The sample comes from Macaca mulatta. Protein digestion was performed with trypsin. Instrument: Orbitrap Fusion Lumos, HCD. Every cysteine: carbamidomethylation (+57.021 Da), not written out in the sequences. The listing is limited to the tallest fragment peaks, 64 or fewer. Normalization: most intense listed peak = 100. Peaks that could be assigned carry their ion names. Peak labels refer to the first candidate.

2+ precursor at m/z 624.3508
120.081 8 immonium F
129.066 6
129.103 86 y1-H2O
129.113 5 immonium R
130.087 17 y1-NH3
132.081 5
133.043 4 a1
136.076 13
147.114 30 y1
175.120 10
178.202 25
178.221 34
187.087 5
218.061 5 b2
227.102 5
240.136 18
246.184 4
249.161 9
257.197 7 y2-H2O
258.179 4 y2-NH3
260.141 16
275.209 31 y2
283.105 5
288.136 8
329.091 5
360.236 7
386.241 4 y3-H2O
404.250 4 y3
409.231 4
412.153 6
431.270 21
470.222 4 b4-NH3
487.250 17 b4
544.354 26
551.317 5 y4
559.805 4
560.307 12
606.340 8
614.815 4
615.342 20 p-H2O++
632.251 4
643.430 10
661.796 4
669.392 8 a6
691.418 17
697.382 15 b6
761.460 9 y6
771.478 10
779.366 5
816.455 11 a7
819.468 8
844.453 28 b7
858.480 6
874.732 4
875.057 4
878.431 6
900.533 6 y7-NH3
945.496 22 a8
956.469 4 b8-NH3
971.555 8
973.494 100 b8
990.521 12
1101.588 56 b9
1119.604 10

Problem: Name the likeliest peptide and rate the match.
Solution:
1. CGLRPLFEKK, 99%

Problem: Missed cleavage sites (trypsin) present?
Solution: 1 altogether: after K9.

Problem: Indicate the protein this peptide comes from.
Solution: Prothrombin (F2, P00735, Bos taurus), residues 339 to 348 (not unique: other genes encoding it, 2).

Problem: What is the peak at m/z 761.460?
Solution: That's y6 at m/z 761.460, in other words the last 6 residues (PLFEKK), charge 1+.